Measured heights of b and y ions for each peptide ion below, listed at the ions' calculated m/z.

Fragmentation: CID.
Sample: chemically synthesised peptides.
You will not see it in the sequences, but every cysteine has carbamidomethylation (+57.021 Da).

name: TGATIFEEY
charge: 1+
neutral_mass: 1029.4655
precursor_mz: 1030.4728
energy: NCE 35
mz: [311.124, 331.161, 440.166, 444.245, 587.235, 591.314, 700.319, 720.356, 801.367, 849.399, 872.404, 929.425]
height: [23, 17, 12, 138, 311, 184, 177, 357, 94, 1000, 36, 6]
ann: ["y2+", "b4+", "y3+", "b5+", "y4+", "b6+", "y5+", "b7+", "y6+", "b8+", "y7+", "y8+"]

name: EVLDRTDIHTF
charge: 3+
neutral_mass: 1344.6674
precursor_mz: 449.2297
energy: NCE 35
mz: [166.086, 229.118, 259.142, 267.134, 307.169, 316.656, 342.202, 357.693, 367.179, 404.193, 415.206, 457.229, 502.743, 517.277, 540.278, 559.285, 590.801, 608.820, 613.330, 632.304, 714.378, 733.352, 829.405, 889.453, 942.489]
height: [107, 48, 31, 30, 4, 41, 10, 35, 144, 63, 13, 4, 1000, 305, 6, 552, 87, 15, 11, 141, 16, 76, 1, 1, 1]
ann: ["y1+", "b2+", "y4++", "y2+", "b5++", "y5++", "b3+", "b6++", "y6++", "y3+", "b7++", "b4+", "y8++", "y4+", "b9++", "y9++", "b10++", "y10++", "b5+", "y5+", "b6+", "y6+", "b7+", "y7+", "b8+"]

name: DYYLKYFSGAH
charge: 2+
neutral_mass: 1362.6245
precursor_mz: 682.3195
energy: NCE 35
mz: [227.114, 279.098, 284.135, 341.153, 342.174, 371.167, 405.201, 442.161, 461.743, 497.239, 518.236, 540.755, 543.274, 555.245, 569.266, 624.806, 681.299, 683.340, 809.394, 846.403, 922.478, 993.472, 1080.504, 1085.542, 1137.525, 1208.562]
height: [34, 293, 74, 3, 5, 240, 85, 694, 70, 3, 342, 9, 473, 194, 15, 1000, 1, 4, 951, 184, 599, 133, 64, 188, 27, 323]
ann: ["y2+", "b2+", "y3+", "y6++", "b5++", "y4+", "y7++", "b3+", "y8++", "b7++", "y5+", "b8++", "y9++", "b4+", "b9++", "y10++", "y6+", "b5+", "y7+", "b6+", "y8+", "b7+", "b8+", "y9+", "b9+", "b10+"]

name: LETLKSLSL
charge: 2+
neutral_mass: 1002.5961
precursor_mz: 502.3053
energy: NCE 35
mz: [219.134, 243.134, 293.184, 332.218, 344.182, 393.242, 419.250, 436.758, 445.763, 457.266, 547.345, 585.361, 660.429, 672.393, 761.477, 785.477, 872.509, 890.519]
height: [69, 232, 4, 23, 47, 15, 42, 206, 1000, 26, 77, 20, 76, 9, 520, 75, 115, 126]
ann: ["y2+", "b2+", "b5++", "y3+", "b3+", "b7++", "y4+", "b8++", "y8++", "b4+", "y5+", "b5+", "y6+", "b6+", "y7+", "b7+", "b8+", "y8+"]

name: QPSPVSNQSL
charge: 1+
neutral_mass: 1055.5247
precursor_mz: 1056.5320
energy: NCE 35
mz: [313.151, 347.193, 410.203, 461.235, 509.272, 548.267, 596.304, 647.336, 710.347, 744.389, 831.421, 838.405, 925.437, 928.473]
height: [5, 26, 2, 56, 124, 313, 93, 18, 57, 1000, 485, 99, 74, 53]
ann: ["b3+", "y3+", "b4+", "y4+", "b5+", "y5+", "b6+", "y6+", "b7+", "y7+", "y8+", "b8+", "b9+", "y9+"]